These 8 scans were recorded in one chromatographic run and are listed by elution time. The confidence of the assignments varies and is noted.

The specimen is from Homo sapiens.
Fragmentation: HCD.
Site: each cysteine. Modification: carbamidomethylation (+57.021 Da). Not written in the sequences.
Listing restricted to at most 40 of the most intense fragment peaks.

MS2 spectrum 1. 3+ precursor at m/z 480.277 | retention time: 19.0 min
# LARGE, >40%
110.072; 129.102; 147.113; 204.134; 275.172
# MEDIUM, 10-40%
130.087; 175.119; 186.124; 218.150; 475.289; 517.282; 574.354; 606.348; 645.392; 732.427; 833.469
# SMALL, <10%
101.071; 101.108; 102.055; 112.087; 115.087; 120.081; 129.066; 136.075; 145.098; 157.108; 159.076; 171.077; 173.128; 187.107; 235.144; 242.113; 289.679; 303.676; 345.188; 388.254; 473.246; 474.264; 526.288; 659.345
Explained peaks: 147.113 -> y(1) +K | 204.134 -> y(2) +G | 275.172 -> y(3) +A | 388.254 -> y(4) +I | 475.289 -> y(5) +S | 574.354 -> y(6) +V | 645.392 -> y(7) +A | 732.427 -> y(8) +S | 833.469 -> y(9) +T | 235.144 -> b(4)^2 | 606.348 -> b(5) +H | 303.676 -> b(5)^2 | 526.288 -> b(10)^2 | 129.102 -> y(1)-18 | 130.087 -> y(1)-17 | 186.124 -> y(2)-18 | 187.107 -> y(2)-17 | 517.282 -> b(10)-18^2 | 474.264 -> precursor-18^3 | 101.071 -> int(AG-28) | 129.066 -> int(AG) | 159.076 -> int(SA) | 101.108 -> immonium K | 110.072 -> immonium H | 112.087 -> immonium R-17
Assignment: RKPSHTSAVSIAGK - confident, 99%

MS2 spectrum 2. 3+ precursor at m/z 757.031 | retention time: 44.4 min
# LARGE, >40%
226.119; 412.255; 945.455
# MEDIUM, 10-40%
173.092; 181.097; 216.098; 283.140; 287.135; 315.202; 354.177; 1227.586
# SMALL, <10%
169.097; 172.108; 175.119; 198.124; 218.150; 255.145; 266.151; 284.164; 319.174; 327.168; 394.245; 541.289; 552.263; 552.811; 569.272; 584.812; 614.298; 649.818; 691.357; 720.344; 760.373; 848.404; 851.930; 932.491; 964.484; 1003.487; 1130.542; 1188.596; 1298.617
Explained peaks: 175.119 -> y(1) +R | 319.174 -> y(3) +GS | 720.344 -> y(6) +SQW | 848.404 -> y(8) +GA | 945.455 -> y(9) +P | 1130.542 -> y(11) +GQ | 1227.586 -> y(12) +P | 614.298 -> y(12)^2 | 1298.617 -> y(13) +A | 649.818 -> y(13)^2 | 216.098 -> int(GAS) | 226.119 -> int(APG) | 283.140 -> int(PGQ) | 287.135 -> int(SQA) | 354.177 -> int(QAPG)
Assignment: (+43.01)-EPRDSKSQAPGQPGASQWGSR - probable, 90%

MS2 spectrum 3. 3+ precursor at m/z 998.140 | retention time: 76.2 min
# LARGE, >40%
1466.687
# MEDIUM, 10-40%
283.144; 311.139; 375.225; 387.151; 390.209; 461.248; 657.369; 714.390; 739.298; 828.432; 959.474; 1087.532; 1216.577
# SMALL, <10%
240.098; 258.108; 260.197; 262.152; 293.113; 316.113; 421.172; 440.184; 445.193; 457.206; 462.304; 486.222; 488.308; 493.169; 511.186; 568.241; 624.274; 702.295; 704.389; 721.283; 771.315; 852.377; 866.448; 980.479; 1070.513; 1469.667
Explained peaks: 262.152 -> y(2) +SR | 390.209 -> y(4) +GA | 461.248 -> y(5) +A | 657.369 -> y(7) +PV | 714.390 -> y(8) +G | 828.432 -> y(9) +N | 959.474 -> y(10) +M | 1087.532 -> y(11) +Q | 1216.577 -> y(12) +E | 1070.513 -> y(11)-17 | 240.098 -> int(EQ-18) | 258.108 -> int(EQ) | 283.144 -> int(FY-28) | 293.113 -> int(YE) | 311.139 -> int(FY) | 316.113 -> int(DAE) | 421.172 -> int(YEQ) | 440.184 -> int(FYE) | 568.241 -> int(FYEQ)
Assignment: (+42.01)-DKFKYDDAERRFYEQMNGPVAGASR - probable, 90%

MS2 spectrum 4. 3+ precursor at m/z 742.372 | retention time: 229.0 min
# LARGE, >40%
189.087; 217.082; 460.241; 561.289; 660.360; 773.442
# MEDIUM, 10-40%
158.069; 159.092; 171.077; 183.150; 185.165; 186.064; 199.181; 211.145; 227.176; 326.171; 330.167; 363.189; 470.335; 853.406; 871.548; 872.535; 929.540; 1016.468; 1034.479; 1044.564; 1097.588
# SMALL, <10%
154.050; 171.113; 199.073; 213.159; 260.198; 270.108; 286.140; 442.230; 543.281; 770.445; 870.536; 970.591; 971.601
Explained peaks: 363.189 -> y(3) +SEK | 460.241 -> y(4) +P | 561.289 -> y(5) +T | 660.360 -> y(6) +V | 773.442 -> y(7) +I | 929.540 -> y(9) +GV | 1044.564 -> y(10) +D | 442.230 -> y(4)-18 | 543.281 -> y(5)-18 | 286.140 -> int(TPS) | 330.167 -> int(SEI) | 159.092 -> immonium W
Assignment: (+43.01)-SYLASEISTWDGVIVTPSEK - probable, 90%

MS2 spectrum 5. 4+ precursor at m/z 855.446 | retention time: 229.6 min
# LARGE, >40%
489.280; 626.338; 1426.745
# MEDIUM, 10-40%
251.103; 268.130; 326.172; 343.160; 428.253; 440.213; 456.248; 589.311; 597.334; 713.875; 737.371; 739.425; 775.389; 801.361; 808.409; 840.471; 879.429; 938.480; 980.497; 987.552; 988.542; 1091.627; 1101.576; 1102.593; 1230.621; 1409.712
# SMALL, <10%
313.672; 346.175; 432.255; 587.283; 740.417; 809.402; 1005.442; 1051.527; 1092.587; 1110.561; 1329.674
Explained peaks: 432.255 -> y(4) | 489.280 -> y(5) +G | 626.338 -> y(6) +H | 313.672 -> y(6)^2 | 739.425 -> y(7) +I | 840.471 -> y(8) +T | 987.552 -> y(9) +F | 1101.576 -> y(10) +N | 1230.621 -> y(11) +E | 1329.674 -> y(12) +V | 1426.745 -> y(13) +P | 713.875 -> y(13)^2 | 343.160 -> b(4) | 456.248 -> b(5) +L | 801.361 -> b(8) +TED | 775.389 -> b(15)^2 | 1409.712 -> y(13)-17 | 268.130 -> b(3)-18 | 1110.561 -> b(11)-18 | 938.480 -> b(19)-18^2 | 428.253 -> a(5) | 326.172 -> int(PVE) | 440.213 -> int(PVEN) | 587.283 -> int(PVENF)
Assignment: PSTGLTEDILTHIGNVASSVPVENFTIHGGLSR - probable, 90%

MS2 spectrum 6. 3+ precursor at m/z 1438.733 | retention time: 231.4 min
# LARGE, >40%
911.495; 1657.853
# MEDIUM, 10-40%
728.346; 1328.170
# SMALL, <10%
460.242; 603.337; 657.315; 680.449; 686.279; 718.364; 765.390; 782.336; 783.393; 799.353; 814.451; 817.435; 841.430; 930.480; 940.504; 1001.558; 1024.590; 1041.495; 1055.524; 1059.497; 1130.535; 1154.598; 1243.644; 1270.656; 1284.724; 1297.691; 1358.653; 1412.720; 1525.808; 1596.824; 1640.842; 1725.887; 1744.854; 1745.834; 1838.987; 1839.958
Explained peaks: 460.242 -> y(4) | 814.451 -> y(7) +PTR | 911.495 -> y(8) +P | 1024.590 -> y(9) +L | 1297.691 -> y(11) +CI | 1412.720 -> y(12) +D | 1525.808 -> y(13) +L | 1596.824 -> y(14) +A | 1725.887 -> y(15) +E | 1838.987 -> y(16) +L | 1270.656 -> y(24)^2 | 1328.170 -> y(25)^2 +D
Assignment: NMPWFKGWKVTRKDGNASGTTLLEALDCILPPTRPTDK - probable, 90%

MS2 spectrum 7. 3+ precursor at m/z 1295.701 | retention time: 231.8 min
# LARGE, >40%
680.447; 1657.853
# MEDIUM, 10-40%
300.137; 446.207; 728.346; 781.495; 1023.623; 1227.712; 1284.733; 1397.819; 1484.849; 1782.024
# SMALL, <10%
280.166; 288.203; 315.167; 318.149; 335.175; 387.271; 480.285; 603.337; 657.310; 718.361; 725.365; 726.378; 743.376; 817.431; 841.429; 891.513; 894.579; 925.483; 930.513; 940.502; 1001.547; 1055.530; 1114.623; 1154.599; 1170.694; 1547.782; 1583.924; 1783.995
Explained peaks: 288.203 -> y(2) +LR | 387.271 -> y(3) +V | 680.447 -> y(6) +PPV | 781.495 -> y(7) +T | 894.579 -> y(8) +I | 1023.623 -> y(9) +E | 1170.694 -> y(10) +F | 1227.712 -> y(11) +G | 1284.733 -> y(12) +G | 1397.819 -> y(13) +L | 1484.849 -> y(14) +S | 1583.924 -> y(15) +V | 1782.024 -> y(17) +PT | 891.513 -> y(17)^2 | 300.137 -> int(MSV-18) | 315.167 -> int(SVQ) | 318.149 -> int(MSV) | 446.207 -> int(MSVQ)
Assignment: (+43.01)-NYEGSPIKVTLATLKMSVQPTVSLGGFEITPPVVLR - likely, 80%; else NYEGSPIK(+43.01)VTLATLKMSVQPTVSLGGFEITPPVVLR - unlikely, 5%
Too few site-determining ions to place the modification firmly.

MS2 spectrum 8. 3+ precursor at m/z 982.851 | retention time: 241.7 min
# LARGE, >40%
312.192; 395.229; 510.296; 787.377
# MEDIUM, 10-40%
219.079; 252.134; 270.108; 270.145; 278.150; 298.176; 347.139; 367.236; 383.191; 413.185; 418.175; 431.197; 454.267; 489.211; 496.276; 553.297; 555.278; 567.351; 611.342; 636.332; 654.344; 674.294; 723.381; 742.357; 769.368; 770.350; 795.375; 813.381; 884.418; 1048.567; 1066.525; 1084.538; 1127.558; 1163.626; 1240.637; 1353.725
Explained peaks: 312.192 -> y(3) +PVP | 510.296 -> y(5) +PT | 611.342 -> y(6) +T | 1163.626 -> y(12) | 219.079 -> b(2) +AM(+15.99) | 347.139 -> b(3) +Q | 418.175 -> b(4) +A | 489.211 -> b(5) +A | 674.294 -> b(7) +GQ | 787.377 -> b(8) +I | 884.418 -> b(9) +P | 1127.558 -> b(12) +ATA | 1240.637 -> b(13) +L | 1353.725 -> b(14) +L | 395.229 -> y(4)-18 | 1048.567 -> y(11)-18 | 723.381 -> b(8)-64 | 769.368 -> b(8)-18 | 770.350 -> b(8)-17 | 252.134 -> int(PAT-18) | 270.108 -> int(PDG) | 270.145 -> int(PAT) | 298.176 -> int(VTP) | 383.191 -> int(PDGL) | 431.197 -> int(PTMT) | 454.267 -> int(PATAL) | 553.297 -> int(PDGLAV) | 567.351 -> int(PATALL)
Assignment: AM(+15.99)QAAGQIPATALLPTMTPDGLAVTPTPVP - probable, 90%